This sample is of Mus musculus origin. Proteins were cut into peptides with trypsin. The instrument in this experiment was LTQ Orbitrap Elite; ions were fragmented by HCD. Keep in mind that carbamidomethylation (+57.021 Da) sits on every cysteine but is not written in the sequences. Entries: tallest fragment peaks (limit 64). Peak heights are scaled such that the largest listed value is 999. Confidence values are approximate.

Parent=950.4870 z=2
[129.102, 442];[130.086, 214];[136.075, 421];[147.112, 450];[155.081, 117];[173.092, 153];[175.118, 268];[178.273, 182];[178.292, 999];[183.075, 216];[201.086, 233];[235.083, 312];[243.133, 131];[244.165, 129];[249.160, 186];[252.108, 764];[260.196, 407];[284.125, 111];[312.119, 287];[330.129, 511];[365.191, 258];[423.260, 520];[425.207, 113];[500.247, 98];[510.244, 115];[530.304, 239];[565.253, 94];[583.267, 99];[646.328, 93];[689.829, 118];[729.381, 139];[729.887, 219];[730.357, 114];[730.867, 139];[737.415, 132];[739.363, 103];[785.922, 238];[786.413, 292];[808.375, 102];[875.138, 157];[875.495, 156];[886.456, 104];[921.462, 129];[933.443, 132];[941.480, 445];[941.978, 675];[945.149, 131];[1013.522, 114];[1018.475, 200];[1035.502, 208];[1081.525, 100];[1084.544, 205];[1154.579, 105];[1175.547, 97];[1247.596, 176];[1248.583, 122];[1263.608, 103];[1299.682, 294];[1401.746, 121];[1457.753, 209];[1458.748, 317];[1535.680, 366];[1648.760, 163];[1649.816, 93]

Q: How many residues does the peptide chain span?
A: Length: 17 residues.

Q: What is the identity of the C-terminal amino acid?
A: Lysine, symbol K.

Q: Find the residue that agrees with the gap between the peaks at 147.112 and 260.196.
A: Gap: 113.084 | Match: leucine or isoleucine (L/I) | Residue mass: 113.084

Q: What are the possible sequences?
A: EAELGTGTKEFTNVYIK
Certainty: 99%

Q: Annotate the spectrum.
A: y1 +K = 147.112; y2 +I = 260.196; y3 +Y = 423.260; y6 +TNV = 737.415; y8 +EF = 1013.522; y11 +GTK = 1299.682; y13 +GT = 1457.753; y13^2 = 729.381; y14^2 +L = 785.922; b2 +EA = 201.086; b3 +E = 330.129; b13^2 = 689.829; b14^2 +V = 739.363; y1-18 = 129.102; y1-17 = 130.086; b2-18 = 183.075; b3-18 = 312.119; b4-18 = 425.207; b6-18 = 583.267; b14-18^2 = 730.357; a2 = 173.092; parent-18^2 = 941.480; parent-17^2 = 941.978; internal EL = 243.133; immonium Y = 136.075; y13^2 isotope = 729.887; y13 isotope = 1458.748